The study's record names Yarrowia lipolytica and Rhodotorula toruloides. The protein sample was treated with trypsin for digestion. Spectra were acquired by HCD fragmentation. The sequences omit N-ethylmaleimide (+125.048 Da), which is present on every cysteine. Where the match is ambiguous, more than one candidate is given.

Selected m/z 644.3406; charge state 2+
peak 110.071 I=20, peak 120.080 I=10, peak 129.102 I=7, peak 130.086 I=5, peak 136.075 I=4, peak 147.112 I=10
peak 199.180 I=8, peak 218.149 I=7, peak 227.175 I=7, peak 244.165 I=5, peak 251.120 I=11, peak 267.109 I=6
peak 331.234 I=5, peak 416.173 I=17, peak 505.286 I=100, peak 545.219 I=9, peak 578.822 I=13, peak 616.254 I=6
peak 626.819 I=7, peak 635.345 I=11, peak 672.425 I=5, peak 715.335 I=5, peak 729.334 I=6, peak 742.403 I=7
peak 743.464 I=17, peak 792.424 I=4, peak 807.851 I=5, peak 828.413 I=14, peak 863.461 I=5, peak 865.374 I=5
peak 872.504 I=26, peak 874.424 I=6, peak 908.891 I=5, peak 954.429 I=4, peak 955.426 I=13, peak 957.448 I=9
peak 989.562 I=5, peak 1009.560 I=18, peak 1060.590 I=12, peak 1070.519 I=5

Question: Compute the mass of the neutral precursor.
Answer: 1286.667 Da, which is the difference m/z − 1.00728 multiplied by 2.

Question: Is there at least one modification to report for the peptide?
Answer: None.

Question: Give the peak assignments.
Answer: 147.112 y1 +K, 218.149 y2 +A, 331.234 y3 +L, 672.425 y6 +LVE, 743.464 y7 +A, 872.504 y8 +E, 1009.560 y9 +H, 505.286 y9 2+, 578.822 y10 2+ +F, 416.173 b3 +MFH, 545.219 b4 +E, 616.254 b5 +A, 729.334 b6 +L, 828.413 b7 +V, 957.448 b8 +E, 1070.519 b9 +L, 129.102 y1-H2O, 130.086 y1-NH3, 251.120 a2, 635.345 p-H2O 2+, 267.109 int HE, 110.071 Imm-H, 120.080 Imm-F

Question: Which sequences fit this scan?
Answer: MFHEALVELAK (secure, 99%)

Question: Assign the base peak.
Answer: Identity of m/z 505.286: y9 2+ - the last 9 residues (HEALVELAK), charge 2+.

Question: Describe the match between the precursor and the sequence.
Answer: Theory gives m/z 644.3419; the error is then -2.1 ppm.

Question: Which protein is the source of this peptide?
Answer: Acyl-coenzyme A oxidase (Rt10032_c10g4072, A0A511KJG0, Rhodotorula toruloides), residues 592 to 602 (not unique: other genes encoding it, 2).

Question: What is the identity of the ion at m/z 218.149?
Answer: The peak at m/z 218.149 is the ion y2, which here means the last 2 residues (AK), charge 1+.